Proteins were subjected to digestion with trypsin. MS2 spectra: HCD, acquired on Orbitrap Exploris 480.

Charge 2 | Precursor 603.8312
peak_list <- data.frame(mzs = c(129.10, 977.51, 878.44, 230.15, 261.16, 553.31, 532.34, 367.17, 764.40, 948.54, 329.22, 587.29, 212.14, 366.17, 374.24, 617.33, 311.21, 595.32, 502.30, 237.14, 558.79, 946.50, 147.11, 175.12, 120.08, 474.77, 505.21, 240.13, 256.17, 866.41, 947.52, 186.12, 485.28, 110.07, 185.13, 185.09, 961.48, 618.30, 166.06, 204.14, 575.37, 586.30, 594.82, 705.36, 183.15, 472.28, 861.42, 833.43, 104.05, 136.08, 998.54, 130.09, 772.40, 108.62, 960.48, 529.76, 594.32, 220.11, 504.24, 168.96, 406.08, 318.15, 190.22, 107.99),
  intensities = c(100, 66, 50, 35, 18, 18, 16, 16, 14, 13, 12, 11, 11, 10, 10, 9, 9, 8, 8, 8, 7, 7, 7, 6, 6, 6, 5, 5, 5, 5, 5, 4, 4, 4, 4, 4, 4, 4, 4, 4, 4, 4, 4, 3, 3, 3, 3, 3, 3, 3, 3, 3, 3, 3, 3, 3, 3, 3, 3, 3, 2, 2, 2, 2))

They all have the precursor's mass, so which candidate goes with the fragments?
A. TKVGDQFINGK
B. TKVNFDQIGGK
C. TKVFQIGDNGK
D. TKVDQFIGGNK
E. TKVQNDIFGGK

(B)
Number of matched b and y ions: 7 for A, 15 for B, 7 for C, 8 for D and 9 for E.

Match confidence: 0.99
Identified fragments: imm. F = 120.08; y1-H2O = 129.10; y1-NH3 = 130.09; y1 = 147.11; y2-H2O = 186.12; y2 = 204.14; b2-H2O = 212.14; b2 = 230.15; y3 = 261.16; b3-H2O = 311.21; b3 = 329.22; y4 = 374.24; y5-NH3 = 485.28; y5 = 502.30; int. NFDQ = 505.21; y10^2 = 553.31; precursor-H2O^2 = 594.82; precursor-NH3^2 = 595.32; y6 = 617.33; b6 = 705.36; y7 = 764.40; b7 = 833.43; y8-NH3 = 861.42; y8 = 878.44; b8 = 946.50; y9-NH3 = 960.48; y9 = 977.51